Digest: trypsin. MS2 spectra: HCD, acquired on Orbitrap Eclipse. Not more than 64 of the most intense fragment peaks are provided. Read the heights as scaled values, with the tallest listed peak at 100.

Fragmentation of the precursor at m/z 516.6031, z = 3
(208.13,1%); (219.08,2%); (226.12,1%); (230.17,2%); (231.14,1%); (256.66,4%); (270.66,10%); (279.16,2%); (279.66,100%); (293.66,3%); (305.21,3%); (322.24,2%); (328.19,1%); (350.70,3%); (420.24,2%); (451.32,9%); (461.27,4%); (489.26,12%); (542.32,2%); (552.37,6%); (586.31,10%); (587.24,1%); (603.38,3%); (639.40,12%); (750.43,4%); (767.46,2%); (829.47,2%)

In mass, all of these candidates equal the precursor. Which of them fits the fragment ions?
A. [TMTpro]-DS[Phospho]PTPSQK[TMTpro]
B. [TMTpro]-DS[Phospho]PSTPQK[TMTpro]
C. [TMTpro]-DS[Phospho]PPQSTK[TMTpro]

C; [TMTpro]-DS[Phospho]PPQSTK[TMTpro]. Totals of matched b and y ions: 3 for A, 3 for B and 6 for C.

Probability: 0.99
Matched peaks:
451.32  y1
552.37  y2
639.40  y3
767.46  y4
420.24  b1
587.24  b2
750.43  y4-NH3
489.26  b2-H3PO4
586.31  b3-H3PO4
305.21  tag ion